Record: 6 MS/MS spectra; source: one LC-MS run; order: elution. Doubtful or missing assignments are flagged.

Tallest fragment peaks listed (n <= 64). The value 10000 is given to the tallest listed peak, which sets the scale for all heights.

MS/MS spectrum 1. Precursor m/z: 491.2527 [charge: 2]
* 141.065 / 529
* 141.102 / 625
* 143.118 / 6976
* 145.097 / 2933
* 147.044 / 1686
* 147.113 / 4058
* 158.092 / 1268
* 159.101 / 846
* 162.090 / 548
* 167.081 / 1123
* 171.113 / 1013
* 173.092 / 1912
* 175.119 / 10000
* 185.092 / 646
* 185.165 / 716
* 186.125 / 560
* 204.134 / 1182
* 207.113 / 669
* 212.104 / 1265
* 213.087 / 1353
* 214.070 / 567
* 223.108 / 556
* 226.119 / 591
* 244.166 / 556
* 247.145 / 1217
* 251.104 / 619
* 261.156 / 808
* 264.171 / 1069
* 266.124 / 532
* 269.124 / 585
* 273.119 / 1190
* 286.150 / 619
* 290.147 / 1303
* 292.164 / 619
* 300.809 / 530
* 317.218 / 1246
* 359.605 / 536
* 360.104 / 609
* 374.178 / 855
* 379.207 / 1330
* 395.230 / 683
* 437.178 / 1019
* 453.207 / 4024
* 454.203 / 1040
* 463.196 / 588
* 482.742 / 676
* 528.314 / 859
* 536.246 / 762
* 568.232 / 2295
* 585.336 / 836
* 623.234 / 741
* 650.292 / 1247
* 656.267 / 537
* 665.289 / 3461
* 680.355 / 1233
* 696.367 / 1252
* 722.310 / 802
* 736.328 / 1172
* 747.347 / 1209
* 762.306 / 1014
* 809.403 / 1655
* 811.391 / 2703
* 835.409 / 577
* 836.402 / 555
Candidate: GID[-18.0106]EGPNGLK [50%]; alternatively GIDE[-18.0106]GPNGLK [35%]
Protein's organism: Rattus norvegicus
Annotation (first sequence):
* 141.065 / 529 (?)
* 141.102 / 625 (?)
* 143.118 / 6976 (a(2))
* 145.097 / 2933 (?)
* 147.044 / 1686 (?)
* 147.113 / 4058 (y(1))
* 158.092 / 1268 (?)
* 159.101 / 846 (?)
* 162.090 / 548 (?)
* 167.081 / 1123 (?)
* 171.113 / 1013 (b(2))
* 173.092 / 1912 (?)
* 175.119 / 10000 (?)
* 185.092 / 646 (?)
* 185.165 / 716 (?)
* 186.125 / 560 (?)
* 204.134 / 1182 (?)
* 207.113 / 669 (?)
* 212.104 / 1265 (?)
* 213.087 / 1353 (?)
* 214.070 / 567 (?)
* 223.108 / 556 (?)
* 226.119 / 591 (?)
* 244.166 / 556 (?)
* 247.145 / 1217 (?)
* 251.104 / 619 (?)
* 261.156 / 808 (?)
* 264.171 / 1069 (?)
* 266.124 / 532 (?)
* 269.124 / 585 (int GPN)
* 273.119 / 1190 (?)
* 286.150 / 619 (?)
* 290.147 / 1303 (?)
* 292.164 / 619 (?)
* 300.809 / 530 (?)
* 317.218 / 1246 (y(3))
* 359.605 / 536 (?)
* 360.104 / 609 (?)
* 374.178 / 855 (?)
* 379.207 / 1330 (?)
* 395.230 / 683 (?)
* 437.178 / 1019 (?)
* 453.207 / 4024 (?)
* 454.203 / 1040 (?)
* 463.196 / 588 (?)
* 482.742 / 676 (precursor-NH3(2+))
* 528.314 / 859 (y(5))
* 536.246 / 762 (?)
* 568.232 / 2295 (?)
* 585.336 / 836 (y(6))
* 623.234 / 741 (?)
* 650.292 / 1247 (?)
* 656.267 / 537 (?)
* 665.289 / 3461 (b(7))
* 680.355 / 1233 (?)
* 696.367 / 1252 (y(7)-H2O)
* 722.310 / 802 (b(8))
* 736.328 / 1172 (?)
* 747.347 / 1209 (?)
* 762.306 / 1014 (?)
* 809.403 / 1655 (?)
* 811.391 / 2703 (y(8))
* 835.409 / 577 (?)
* 836.402 / 555 (?)

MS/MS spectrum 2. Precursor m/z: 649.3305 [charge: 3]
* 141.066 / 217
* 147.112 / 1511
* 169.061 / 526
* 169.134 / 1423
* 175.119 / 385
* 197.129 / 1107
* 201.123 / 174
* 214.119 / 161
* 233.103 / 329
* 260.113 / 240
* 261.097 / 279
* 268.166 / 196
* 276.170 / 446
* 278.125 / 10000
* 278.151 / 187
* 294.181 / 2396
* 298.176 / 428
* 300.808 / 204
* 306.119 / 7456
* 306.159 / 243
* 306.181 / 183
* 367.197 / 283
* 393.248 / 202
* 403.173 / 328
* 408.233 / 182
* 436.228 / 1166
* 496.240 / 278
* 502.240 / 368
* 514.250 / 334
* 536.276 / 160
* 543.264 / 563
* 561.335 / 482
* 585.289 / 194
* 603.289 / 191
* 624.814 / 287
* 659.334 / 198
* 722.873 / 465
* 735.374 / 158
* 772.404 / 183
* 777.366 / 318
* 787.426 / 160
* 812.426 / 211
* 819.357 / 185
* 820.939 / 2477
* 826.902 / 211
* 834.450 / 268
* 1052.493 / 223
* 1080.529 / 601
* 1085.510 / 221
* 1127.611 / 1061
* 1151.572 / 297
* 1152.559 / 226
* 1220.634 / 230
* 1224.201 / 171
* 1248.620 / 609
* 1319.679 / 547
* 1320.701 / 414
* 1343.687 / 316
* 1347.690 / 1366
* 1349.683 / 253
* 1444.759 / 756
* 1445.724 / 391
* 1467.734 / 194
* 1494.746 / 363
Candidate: [-18.0106]-EGHPVTSEPSRPEPAVFK [75%]
Annotation:
* 141.066 / 217 (a(2))
* 147.112 / 1511 (y(1))
* 169.061 / 526 (b(2))
* 169.134 / 1423 (?)
* 175.119 / 385 (?)
* 197.129 / 1107 (y(3)(2+))
* 201.123 / 174 (int VT)
* 214.119 / 161 (?)
* 233.103 / 329 (?)
* 260.113 / 240 (?)
* 261.097 / 279 (?)
* 268.166 / 196 (int PAV)
* 276.170 / 446 (y(2)-H2O)
* 278.125 / 10000 (a(3))
* 278.151 / 187 (?)
* 294.181 / 2396 (y(2))
* 298.176 / 428 (int PVT)
* 300.808 / 204 (?)
* 306.119 / 7456 (b(3))
* 306.159 / 243 (?)
* 306.181 / 183 (?)
* 367.197 / 283 (?)
* 393.248 / 202 (y(3))
* 403.173 / 328 (b(4))
* 408.233 / 182 (?)
* 436.228 / 1166 (?)
* 496.240 / 278 (?)
* 502.240 / 368 (b(5))
* 514.250 / 334 (int PVTSE)
* 536.276 / 160 (?)
* 543.264 / 563 (?)
* 561.335 / 482 (y(5))
* 585.289 / 194 (b(6)-H2O)
* 603.289 / 191 (b(6))
* 624.814 / 287 (?)
* 659.334 / 198 (?)
* 722.873 / 465 (y(13)(2+))
* 735.374 / 158 (?)
* 772.404 / 183 (y(14)(2+))
* 777.366 / 318 (b(15)(2+))
* 787.426 / 160 (y(7))
* 812.426 / 211 (y(15)-NH3(2+))
* 819.357 / 185 (b(8))
* 820.939 / 2477 (y(15)(2+))
* 826.902 / 211 (b(16)(2+))
* 834.450 / 268 (?)
* 1052.493 / 223 (?)
* 1080.529 / 601 (?)
* 1085.510 / 221 (?)
* 1127.611 / 1061 (y(10))
* 1151.572 / 297 (?)
* 1152.559 / 226 (?)
* 1220.634 / 230 (?)
* 1224.201 / 171 (?)
* 1248.620 / 609 (?)
* 1319.679 / 547 (?)
* 1320.701 / 414 (?)
* 1343.687 / 316 (y(12))
* 1347.690 / 1366 (?)
* 1349.683 / 253 (?)
* 1444.759 / 756 (y(13))
* 1445.724 / 391 (?)
* 1467.734 / 194 (?)
* 1494.746 / 363 (?)

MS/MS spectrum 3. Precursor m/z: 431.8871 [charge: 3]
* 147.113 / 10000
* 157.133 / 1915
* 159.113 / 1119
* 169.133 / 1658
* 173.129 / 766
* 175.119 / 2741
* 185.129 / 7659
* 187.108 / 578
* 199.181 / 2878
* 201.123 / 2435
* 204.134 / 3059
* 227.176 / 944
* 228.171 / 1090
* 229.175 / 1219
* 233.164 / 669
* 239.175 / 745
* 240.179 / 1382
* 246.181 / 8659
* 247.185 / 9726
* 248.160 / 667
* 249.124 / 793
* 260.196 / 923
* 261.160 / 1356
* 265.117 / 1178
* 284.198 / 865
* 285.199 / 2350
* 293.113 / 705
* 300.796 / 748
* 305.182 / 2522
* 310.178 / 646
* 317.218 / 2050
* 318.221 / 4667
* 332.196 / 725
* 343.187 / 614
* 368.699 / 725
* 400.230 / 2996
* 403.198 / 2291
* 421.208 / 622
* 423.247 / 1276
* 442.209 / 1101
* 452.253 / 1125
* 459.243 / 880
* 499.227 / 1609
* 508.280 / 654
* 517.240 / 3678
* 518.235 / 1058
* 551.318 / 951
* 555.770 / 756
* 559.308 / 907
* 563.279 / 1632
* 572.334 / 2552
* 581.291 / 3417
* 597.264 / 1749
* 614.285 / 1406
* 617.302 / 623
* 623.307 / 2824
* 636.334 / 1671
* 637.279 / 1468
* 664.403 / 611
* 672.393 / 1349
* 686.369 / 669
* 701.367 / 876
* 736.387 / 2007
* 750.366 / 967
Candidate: unidentified

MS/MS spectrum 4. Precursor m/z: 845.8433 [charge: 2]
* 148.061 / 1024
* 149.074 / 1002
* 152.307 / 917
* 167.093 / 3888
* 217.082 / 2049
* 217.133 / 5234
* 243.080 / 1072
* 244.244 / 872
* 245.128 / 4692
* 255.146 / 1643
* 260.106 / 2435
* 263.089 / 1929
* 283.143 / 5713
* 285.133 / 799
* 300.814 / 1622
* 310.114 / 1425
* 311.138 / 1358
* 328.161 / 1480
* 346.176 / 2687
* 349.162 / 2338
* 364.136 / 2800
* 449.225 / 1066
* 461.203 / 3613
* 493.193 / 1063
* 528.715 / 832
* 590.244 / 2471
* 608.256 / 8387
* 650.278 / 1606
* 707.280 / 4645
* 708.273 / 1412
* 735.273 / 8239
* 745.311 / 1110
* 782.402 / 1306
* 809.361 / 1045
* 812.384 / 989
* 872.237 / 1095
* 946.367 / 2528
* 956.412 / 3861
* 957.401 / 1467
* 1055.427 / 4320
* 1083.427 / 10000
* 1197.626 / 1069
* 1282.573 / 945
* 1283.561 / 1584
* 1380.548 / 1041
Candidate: YFDDH[+57.0215]PNHPFTDE [65%]
Annotation:
* 148.061 / 1024 (y(1))
* 149.074 / 1002 (?)
* 152.307 / 917 (?)
* 167.093 / 3888 (?)
* 217.082 / 2049 (int TD)
* 217.133 / 5234 (int PF-CO)
* 243.080 / 1072 (?)
* 244.244 / 872 (?)
* 245.128 / 4692 (int PF)
* 255.146 / 1643 (?)
* 260.106 / 2435 (?)
* 263.089 / 1929 (y(2))
* 283.143 / 5713 (a(2))
* 285.133 / 799 (?)
* 300.814 / 1622 (?)
* 310.114 / 1425 (int DH[+57.0215])
* 311.138 / 1358 (b(2))
* 328.161 / 1480 (?)
* 346.176 / 2687 (int PFT)
* 349.162 / 2338 (int PNH)
* 364.136 / 2800 (y(3))
* 449.225 / 1066 (?)
* 461.203 / 3613 (int PFTD)
* 493.193 / 1063 (y(4)-H2O)
* 528.715 / 832 (?)
* 590.244 / 2471 (y(5)-H2O)
* 608.256 / 8387 (y(5))
* 650.278 / 1606 (?)
* 707.280 / 4645 (a(5))
* 708.273 / 1412 (?)
* 735.273 / 8239 (b(5))
* 745.311 / 1110 (y(6))
* 782.402 / 1306 (?)
* 809.361 / 1045 (?)
* 812.384 / 989 (?)
* 872.237 / 1095 (?)
* 946.367 / 2528 (b(7))
* 956.412 / 3861 (y(8))
* 957.401 / 1467 (?)
* 1055.427 / 4320 (a(8))
* 1083.427 / 10000 (b(8))
* 1197.626 / 1069 (?)
* 1282.573 / 945 (?)
* 1283.561 / 1584 (?)
* 1380.548 / 1041 (y(11))

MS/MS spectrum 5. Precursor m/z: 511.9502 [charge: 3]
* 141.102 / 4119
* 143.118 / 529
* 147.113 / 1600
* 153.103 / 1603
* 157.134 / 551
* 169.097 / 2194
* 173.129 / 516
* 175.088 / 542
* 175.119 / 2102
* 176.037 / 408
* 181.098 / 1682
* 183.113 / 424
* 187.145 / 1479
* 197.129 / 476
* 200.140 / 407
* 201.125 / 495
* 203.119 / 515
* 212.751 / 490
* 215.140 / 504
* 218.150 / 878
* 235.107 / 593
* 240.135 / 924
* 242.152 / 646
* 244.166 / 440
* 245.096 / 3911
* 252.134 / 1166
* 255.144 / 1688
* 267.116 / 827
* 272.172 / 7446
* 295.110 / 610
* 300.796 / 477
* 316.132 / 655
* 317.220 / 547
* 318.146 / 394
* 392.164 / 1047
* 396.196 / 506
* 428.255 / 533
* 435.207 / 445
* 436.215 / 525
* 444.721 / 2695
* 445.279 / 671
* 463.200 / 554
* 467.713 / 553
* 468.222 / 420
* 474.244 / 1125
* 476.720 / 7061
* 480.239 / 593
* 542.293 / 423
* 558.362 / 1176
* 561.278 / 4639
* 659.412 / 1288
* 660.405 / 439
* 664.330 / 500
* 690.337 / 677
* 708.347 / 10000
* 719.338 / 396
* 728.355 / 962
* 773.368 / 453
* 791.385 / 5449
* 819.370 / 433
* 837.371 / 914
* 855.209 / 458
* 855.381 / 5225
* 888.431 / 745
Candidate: [+57.0215]-AKEVGADFTIQVAK [20%]; alternatively AK[+57.0215]EVGADFTIQVAK [15%]
Annotation (first sequence):
* 141.102 / 4119 (?)
* 143.118 / 529 (?)
* 147.113 / 1600 (y(1))
* 153.103 / 1603 (?)
* 157.134 / 551 (?)
* 169.097 / 2194 (?)
* 173.129 / 516 (?)
* 175.088 / 542 (?)
* 175.119 / 2102 (?)
* 176.037 / 408 (?)
* 181.098 / 1682 (?)
* 183.113 / 424 (?)
* 187.145 / 1479 (?)
* 197.129 / 476 (?)
* 200.140 / 407 (y(2)-H2O)
* 201.125 / 495 (y(2)-NH3)
* 203.119 / 515 (?)
* 212.751 / 490 (?)
* 215.140 / 504 (?)
* 218.150 / 878 (y(2))
* 235.107 / 593 (?)
* 240.135 / 924 (b(2)-NH3)
* 242.152 / 646 (?)
* 244.166 / 440 (?)
* 245.096 / 3911 (?)
* 252.134 / 1166 (?)
* 255.144 / 1688 (?)
* 267.116 / 827 (?)
* 272.172 / 7446 (?)
* 295.110 / 610 (?)
* 300.796 / 477 (?)
* 316.132 / 655 (?)
* 317.220 / 547 (y(3))
* 318.146 / 394 (?)
* 392.164 / 1047 (?)
* 396.196 / 506 (?)
* 428.255 / 533 (y(4)-NH3)
* 435.207 / 445 (?)
* 436.215 / 525 (?)
* 444.721 / 2695 (?)
* 445.279 / 671 (y(4))
* 463.200 / 554 (?)
* 467.713 / 553 (?)
* 468.222 / 420 (?)
* 474.244 / 1125 (?)
* 476.720 / 7061 (?)
* 480.239 / 593 (?)
* 542.293 / 423 (b(5))
* 558.362 / 1176 (y(5))
* 561.278 / 4639 (?)
* 659.412 / 1288 (y(6))
* 660.405 / 439 (?)
* 664.330 / 500 (?)
* 690.337 / 677 (?)
* 708.347 / 10000 (?)
* 719.338 / 396 (?)
* 728.355 / 962 (b(7))
* 773.368 / 453 (?)
* 791.385 / 5449 (?)
* 819.370 / 433 (?)
* 837.371 / 914 (?)
* 855.209 / 458 (?)
* 855.381 / 5225 (?)
* 888.431 / 745 (?)

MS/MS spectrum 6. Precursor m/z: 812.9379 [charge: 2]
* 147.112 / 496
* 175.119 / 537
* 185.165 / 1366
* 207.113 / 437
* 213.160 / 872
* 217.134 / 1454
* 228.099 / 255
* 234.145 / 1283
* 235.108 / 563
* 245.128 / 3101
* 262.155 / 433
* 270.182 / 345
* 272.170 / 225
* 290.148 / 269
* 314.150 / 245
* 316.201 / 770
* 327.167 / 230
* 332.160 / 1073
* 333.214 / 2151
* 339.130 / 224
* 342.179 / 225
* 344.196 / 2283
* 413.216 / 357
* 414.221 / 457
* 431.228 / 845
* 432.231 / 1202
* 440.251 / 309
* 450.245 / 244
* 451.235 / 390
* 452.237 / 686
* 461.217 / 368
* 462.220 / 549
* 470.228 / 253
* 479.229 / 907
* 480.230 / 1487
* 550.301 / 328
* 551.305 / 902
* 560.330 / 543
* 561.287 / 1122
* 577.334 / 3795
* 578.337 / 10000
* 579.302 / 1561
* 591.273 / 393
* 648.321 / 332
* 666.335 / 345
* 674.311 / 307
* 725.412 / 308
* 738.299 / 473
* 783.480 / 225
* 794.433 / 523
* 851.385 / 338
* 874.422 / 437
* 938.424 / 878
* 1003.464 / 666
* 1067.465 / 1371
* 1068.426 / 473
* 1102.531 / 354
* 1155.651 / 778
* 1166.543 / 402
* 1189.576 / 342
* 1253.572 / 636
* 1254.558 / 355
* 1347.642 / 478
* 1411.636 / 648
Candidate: no confident match

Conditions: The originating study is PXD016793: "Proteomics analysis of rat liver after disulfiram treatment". Material from Rattus norvegicus was analysed. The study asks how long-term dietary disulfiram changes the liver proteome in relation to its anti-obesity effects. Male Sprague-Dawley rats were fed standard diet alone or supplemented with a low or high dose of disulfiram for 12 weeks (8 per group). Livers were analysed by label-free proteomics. Conditions of this sample: strain: Sprague-Dawley; material: liver; treatment: none (standard diet alone); dose: 0 mg/kg body weight; medium: standard diet; time: 12 weeks. enzyme=trypsin. Peptides were fragmented with HCD and the spectra were recorded on Q Exactive.